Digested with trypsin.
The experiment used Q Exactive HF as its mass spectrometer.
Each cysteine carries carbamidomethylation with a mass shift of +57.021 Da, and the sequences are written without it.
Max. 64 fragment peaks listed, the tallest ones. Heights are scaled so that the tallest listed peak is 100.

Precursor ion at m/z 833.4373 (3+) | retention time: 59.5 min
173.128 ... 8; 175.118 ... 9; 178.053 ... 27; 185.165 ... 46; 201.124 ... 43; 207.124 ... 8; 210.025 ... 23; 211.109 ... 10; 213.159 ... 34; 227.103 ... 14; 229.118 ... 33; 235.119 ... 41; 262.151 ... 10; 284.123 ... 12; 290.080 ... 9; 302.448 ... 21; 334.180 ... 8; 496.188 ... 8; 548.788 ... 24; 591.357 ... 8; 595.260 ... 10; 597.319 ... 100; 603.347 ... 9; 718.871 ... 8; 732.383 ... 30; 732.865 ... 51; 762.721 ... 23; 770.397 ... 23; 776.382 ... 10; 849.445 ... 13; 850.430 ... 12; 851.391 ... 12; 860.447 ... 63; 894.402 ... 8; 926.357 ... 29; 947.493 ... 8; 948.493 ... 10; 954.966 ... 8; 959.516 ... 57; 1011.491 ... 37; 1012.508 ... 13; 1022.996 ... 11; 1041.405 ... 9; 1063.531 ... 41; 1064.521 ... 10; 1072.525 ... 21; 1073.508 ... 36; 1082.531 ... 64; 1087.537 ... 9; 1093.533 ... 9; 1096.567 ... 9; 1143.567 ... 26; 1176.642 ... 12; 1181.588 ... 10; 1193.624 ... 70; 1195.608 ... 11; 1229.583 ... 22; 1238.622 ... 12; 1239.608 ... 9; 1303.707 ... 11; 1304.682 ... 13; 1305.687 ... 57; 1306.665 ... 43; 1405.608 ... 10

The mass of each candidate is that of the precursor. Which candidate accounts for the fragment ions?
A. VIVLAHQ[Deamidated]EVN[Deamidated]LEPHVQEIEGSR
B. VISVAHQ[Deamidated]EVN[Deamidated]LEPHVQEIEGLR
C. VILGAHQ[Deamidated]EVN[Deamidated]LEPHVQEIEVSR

C (VILGAHQ[Deamidated]EVN[Deamidated]LEPHVQEIEVSR).

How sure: 95%
Marked peaks: 175.118 y1 | 262.151 y2 | 603.347 y5 | 732.383 y6 | 860.447 y7 | 959.516 y8 | 1096.567 y9 | 548.788 y9²⁺ | 1193.624 y10 | 597.319 y10²⁺ | 1022.996 y17²⁺ | 1143.567 y20²⁺ | 213.159 b2 | 591.357 b6 | 849.445 b8 | 1063.531 b10 | 1176.642 b11 | 1305.687 b12 | 770.397 b14²⁺ | 948.493 b17²⁺ | 1304.682 y11-H2O | 185.165 a2 | 201.124 internal-EV-CO | 207.124 internal-PH-CO | 211.109 internal-EV-H2O | 227.103 internal-EP | 229.118 internal-EV | 235.119 internal-PH